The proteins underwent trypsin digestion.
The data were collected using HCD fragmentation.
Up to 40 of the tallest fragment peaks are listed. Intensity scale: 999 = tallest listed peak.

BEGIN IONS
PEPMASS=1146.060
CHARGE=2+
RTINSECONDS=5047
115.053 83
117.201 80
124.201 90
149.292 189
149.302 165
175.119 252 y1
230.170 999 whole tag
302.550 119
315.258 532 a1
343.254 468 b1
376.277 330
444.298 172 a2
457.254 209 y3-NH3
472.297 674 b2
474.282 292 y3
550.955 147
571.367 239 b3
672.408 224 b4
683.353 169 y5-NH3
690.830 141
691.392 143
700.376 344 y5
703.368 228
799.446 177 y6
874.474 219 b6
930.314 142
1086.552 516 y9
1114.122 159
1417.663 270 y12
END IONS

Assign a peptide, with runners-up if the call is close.
* (+229.16)-LEVTSDSEDASEVPEWLR - secure

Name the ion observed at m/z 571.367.
The peak at m/z 571.367 is assigned to b3, which represents the first 3 residues (LEV), charge 1+.